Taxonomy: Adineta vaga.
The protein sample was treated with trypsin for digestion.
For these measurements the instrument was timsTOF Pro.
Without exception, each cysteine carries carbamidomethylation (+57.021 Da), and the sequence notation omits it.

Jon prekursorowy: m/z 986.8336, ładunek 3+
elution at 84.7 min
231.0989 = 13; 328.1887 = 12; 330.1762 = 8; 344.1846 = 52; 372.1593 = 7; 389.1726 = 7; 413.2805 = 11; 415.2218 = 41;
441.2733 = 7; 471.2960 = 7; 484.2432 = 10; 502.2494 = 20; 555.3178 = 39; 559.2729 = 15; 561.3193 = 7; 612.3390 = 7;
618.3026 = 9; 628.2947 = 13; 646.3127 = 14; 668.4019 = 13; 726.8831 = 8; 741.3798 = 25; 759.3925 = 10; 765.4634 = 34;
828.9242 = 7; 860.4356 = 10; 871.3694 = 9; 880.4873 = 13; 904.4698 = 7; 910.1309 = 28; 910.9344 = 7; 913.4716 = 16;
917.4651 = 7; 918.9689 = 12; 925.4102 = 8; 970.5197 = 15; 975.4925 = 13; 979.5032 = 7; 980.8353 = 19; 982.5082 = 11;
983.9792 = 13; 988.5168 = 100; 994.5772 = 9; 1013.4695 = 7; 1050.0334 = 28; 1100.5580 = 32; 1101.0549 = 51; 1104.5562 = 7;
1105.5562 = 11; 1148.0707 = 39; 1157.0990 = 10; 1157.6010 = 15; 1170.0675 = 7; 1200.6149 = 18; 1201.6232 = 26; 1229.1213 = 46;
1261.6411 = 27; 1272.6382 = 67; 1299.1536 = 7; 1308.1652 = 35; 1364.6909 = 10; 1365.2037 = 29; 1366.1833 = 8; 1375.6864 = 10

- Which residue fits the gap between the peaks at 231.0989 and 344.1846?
  For a gap of 113.0857, the match is leucine or isoleucine (L/I), with residue mass 113.0841.

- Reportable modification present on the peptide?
  No modification to report.

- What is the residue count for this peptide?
  Number of residues: 28.

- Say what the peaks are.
  555.3178 is y5 | 668.4019 is y6 +I | 765.4634 is y7 +P | 880.4873 is y8 +D | 561.3193 is y10^2+ +QL | 913.4716 is y17^2+ | 1050.0334 is y19^2+ +CL | 1100.5580 is y20^2+ +T | 1157.0990 is y21^2+ +I | 1200.6149 is y22^2+ +S | 1229.1213 is y23^2+ +G | 1272.6382 is y24^2+ +S | 1308.1652 is y25^2+ +A | 1364.6909 is y26^2+ +I | 910.1309 is y26^3+ | 231.0989 is b2 +TE | 344.1846 is b3 +I | 415.2218 is b4 +A | 502.2494 is b5 +S | 559.2729 is b6 +G | 646.3127 is b7 +S | 759.3925 is b8 +I | 860.4356 is b9 +T | 904.4698 is y17-18^2+ | 1299.1536 is y25-18^2+ | 484.2432 is b5-18 | 628.2947 is b7-18 | 741.3798 is b8-18 | 980.8353 is precursor-18^3+ | 1101.0549 is y20^2+ iso1 | 1157.6010 is y21^2+ iso1 | 1365.2037 is y26^2+ iso1

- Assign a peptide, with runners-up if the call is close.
  TEIASGSITCLGIFGTNDQLDPITGHLK
Assignment confidence: very strong, 99%